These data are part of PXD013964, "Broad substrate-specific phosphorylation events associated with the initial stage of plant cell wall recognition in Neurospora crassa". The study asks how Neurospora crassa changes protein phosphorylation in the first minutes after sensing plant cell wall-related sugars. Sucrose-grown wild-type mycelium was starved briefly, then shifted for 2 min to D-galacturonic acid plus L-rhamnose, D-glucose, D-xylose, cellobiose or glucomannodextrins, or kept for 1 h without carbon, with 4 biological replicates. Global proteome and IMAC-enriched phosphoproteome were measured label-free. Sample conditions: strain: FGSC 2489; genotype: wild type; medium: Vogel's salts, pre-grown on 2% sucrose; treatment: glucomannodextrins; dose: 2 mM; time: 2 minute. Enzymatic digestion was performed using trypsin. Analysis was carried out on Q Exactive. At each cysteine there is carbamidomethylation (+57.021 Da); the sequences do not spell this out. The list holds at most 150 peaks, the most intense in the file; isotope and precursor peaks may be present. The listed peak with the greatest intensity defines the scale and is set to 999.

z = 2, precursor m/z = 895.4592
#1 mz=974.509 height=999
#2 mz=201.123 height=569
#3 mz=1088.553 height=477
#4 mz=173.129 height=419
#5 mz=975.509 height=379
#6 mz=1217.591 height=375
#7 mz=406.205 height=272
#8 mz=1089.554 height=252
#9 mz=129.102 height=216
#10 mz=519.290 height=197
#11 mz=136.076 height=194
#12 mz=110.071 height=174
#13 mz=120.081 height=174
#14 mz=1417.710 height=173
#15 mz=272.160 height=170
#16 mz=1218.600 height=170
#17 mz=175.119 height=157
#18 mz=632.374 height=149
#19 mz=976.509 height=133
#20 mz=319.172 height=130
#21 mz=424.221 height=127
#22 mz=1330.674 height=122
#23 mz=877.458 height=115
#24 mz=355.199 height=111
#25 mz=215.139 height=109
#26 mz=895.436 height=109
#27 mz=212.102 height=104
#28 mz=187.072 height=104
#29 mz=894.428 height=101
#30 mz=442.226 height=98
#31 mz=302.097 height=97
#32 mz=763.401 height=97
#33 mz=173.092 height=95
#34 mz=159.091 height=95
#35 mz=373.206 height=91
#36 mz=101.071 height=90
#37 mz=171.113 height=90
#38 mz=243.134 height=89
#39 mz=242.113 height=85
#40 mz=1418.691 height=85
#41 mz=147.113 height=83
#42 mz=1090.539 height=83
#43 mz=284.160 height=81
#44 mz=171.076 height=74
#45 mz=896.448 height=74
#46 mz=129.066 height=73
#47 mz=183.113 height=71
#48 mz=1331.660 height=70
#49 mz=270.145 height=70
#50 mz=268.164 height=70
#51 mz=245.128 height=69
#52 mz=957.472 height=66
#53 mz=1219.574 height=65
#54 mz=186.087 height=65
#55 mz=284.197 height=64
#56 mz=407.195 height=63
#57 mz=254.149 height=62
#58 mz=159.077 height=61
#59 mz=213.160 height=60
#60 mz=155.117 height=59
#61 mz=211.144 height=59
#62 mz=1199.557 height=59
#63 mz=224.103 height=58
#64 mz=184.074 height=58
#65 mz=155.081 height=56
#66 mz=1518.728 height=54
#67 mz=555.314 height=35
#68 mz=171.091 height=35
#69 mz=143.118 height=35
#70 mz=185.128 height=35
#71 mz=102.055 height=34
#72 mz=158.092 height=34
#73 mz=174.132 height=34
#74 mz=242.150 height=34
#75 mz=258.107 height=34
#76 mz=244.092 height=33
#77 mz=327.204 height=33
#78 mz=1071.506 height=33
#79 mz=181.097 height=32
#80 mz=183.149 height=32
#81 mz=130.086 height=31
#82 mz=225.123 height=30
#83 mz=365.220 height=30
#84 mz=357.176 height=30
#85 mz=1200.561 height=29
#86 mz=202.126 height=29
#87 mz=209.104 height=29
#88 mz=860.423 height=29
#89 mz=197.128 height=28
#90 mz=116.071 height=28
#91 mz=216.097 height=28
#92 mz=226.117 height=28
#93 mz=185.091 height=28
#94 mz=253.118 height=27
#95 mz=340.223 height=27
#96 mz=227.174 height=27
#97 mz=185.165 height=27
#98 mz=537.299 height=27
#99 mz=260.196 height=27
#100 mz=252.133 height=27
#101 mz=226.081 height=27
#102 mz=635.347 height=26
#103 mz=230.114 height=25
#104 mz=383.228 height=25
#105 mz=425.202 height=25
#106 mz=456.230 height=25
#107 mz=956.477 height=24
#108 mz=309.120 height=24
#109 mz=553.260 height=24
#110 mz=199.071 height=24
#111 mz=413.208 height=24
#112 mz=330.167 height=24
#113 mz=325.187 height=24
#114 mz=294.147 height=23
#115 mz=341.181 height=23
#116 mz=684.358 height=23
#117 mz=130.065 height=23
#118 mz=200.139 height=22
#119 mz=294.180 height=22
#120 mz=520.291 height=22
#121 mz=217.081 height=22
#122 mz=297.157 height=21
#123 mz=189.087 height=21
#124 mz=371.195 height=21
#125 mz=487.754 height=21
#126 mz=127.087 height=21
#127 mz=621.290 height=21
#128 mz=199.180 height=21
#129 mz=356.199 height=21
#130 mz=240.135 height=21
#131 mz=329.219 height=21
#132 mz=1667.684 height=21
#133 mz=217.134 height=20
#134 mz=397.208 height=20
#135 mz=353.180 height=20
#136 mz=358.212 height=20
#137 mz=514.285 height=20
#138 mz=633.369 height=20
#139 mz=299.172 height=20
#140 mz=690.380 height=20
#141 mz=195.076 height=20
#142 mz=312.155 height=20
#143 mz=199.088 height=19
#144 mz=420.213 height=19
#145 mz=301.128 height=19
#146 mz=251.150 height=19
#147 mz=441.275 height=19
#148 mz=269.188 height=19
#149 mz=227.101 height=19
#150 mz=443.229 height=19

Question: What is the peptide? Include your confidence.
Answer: SLATSLENPNMLLSGSR [0.99]

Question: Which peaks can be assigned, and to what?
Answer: 102.055 is E immonium, 155.081 is int. AT-18, 158.092 is y1-17, 171.076 is int. TS-18, 173.092 is int. AT, 173.129 is a2, 174.132 is a2 isotope, 175.119 is y1, 183.113 is b2-18, 185.128 is int. LA, 189.087 is int. TS, 199.180 is int. LL-28, 201.123 is b2, 202.126 is b2 isotope, 212.102 is int. NP, 215.139 is int. LE-28, 216.097 is int. EN-28, 225.123 is int. LE-18, 226.081 is int. EN-18, 227.174 is int. LL, 243.134 is int. LE, 244.092 is int. EN, 245.128 is y2-17, 254.149 is b3-18, 272.160 is b3, 312.155 is int. SLE-18, 319.172 is y3, 330.167 is int. SLE, 355.199 is b4-18, 356.199 is b4-18 isotope, 357.176 is int. LEN, 373.206 is b4, 406.205 is y4, 442.226 is b5-18, 443.229 is b5-18 isotope, 456.230 is int. PNML, 487.754 is y9(2+), 519.290 is y5, 520.291 is y5 isotope, 555.314 is b6-18, 632.374 is y6, 684.358 is b7-18, 860.423 is y8-17, 877.458 is y8, 957.472 is y9-17, 974.509 is y9, 975.509 is y9 isotope, 976.509 is y9 2nd isotope, 1088.553 is y10, 1089.554 is y10 isotope, 1217.591 is y11, 1218.600 is y11 isotope, 1330.674 is y12, 1417.710 is y13

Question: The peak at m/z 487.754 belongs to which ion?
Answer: The peak at m/z 487.754 is assigned to y9(2+), which represents the last 9 residues (PNMLLSGSR), charge 2+.

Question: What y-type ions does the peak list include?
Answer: y1, y3, y4, y5, y6, y8, y9, y10, y11, y12 and y13.

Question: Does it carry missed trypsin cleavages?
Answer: None present.

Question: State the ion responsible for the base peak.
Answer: Ion y9 is the peak at m/z 974.509: the last 9 residues (PNMLLSGSR), charge 1+.